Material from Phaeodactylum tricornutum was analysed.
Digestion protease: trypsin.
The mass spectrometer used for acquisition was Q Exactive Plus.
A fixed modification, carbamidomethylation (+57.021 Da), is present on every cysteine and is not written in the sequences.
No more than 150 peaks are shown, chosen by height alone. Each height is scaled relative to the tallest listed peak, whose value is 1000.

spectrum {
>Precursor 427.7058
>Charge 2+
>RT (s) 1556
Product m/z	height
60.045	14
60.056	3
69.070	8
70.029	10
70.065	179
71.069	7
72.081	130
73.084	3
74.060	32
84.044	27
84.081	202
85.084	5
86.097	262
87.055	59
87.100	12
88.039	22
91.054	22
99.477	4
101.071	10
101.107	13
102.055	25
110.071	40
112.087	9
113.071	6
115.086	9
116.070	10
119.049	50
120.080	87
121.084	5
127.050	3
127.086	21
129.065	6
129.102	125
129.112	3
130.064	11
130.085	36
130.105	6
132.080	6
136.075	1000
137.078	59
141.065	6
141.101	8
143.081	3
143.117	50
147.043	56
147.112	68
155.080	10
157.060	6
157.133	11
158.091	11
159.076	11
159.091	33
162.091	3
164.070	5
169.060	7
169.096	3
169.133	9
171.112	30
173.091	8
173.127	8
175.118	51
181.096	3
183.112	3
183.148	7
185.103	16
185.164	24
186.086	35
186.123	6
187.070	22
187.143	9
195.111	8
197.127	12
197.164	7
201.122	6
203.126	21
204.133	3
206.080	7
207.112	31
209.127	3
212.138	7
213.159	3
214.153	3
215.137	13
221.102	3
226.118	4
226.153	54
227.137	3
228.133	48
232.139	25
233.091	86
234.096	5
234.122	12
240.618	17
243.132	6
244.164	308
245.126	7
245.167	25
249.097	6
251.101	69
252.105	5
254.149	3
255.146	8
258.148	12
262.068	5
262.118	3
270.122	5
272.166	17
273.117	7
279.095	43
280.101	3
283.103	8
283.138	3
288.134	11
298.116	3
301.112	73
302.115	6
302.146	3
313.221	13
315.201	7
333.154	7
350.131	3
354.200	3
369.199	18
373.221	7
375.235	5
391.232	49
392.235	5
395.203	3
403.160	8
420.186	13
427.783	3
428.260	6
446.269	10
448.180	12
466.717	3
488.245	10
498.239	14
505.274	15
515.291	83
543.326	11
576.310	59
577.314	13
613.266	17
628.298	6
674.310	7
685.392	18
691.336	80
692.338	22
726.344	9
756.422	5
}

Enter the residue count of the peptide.
7 residues long.

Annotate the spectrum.
imm. P	70.065
imm. P 13C	71.069
imm. K-NH3	84.081
imm. K-NH3 13C	85.084
imm. N	87.055
imm. D	88.039
imm. K	101.107
imm. F	120.080
imm. F 13C	121.084
y1-H2O	129.102
y1-NH3	130.085
imm. Y	136.075
imm. Y 13C	137.078
y1	147.112
AN-CO internal	158.091
DA-CO internal	159.076
AN internal	186.086
DA internal	187.070
y2-H2O	226.153
y2-NH3	227.137
NF-CO internal	234.122
y2	244.164
FP internal	245.126
y2 13C	245.167
a2	251.101
a2 13C	252.105
NF internal	262.118
b2	279.095
b2 13C	280.101
DAN internal	301.112
DAN internal 13C	302.115
ANF internal	333.154
b3	350.131
y3-H2O	373.221
y3	391.232
y3 13C	392.235
DANF internal	448.180
y4-NH3	488.245
y4	505.274
y5	576.310
y5 13C	577.314
y6-NH3	674.310
y6	691.336
y6 13C	692.338

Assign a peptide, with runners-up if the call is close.
YDANFPK
Assignment confidence: 99%
Apparently also in the isolation window: KLEWLDEHGR [z=3] - y1 175.118, y2 232.139, y3 369.199, y4 498.239, y5 613.266, y6 726.344